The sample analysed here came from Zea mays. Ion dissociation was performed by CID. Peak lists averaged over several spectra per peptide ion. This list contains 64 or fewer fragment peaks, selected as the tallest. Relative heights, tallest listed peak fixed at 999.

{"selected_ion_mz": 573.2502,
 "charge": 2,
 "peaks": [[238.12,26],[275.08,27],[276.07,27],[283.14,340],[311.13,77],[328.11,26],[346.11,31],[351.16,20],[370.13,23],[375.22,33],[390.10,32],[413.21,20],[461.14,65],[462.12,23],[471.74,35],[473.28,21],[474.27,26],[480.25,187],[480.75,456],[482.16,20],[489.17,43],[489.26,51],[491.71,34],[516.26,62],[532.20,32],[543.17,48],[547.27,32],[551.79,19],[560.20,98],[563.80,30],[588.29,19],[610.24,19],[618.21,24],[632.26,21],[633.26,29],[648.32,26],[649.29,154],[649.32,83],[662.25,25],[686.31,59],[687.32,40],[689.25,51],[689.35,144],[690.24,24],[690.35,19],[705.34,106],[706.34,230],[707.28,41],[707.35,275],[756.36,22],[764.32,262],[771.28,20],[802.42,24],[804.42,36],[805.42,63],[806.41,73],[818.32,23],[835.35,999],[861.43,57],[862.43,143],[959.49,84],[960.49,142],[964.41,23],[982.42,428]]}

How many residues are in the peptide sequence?
Residues: 9.

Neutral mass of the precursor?
1144.486 Da [(m/z − 1.00728) × 2].

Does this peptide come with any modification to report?
Yes. On the peptide: carbamidomethylation on C5.

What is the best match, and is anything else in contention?
#1 YFADC(cam)NVEK (near certain, 99%)

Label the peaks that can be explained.
375.22 = y3, 489.26 = y4, 649.29 = y5, 764.32 = y6, 835.35 = y7, 982.42 = y8, 491.71 = y8^2+, 311.13 = b2, 771.28 = b6, 632.26 = y5-NH3, 818.32 = y7-NH3, 964.41 = y8-H2O, 283.14 = a2, 275.08 = int(C(cam)N), 276.07 = int(DC(cam)), 390.10 = int(DC(cam)N), 461.14 = int(ADC(cam)N), 489.17 = int(DC(cam)NV)

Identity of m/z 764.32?
At m/z 764.32: y6, corresponding to the last 6 residues (DCNVEK), charge 1+.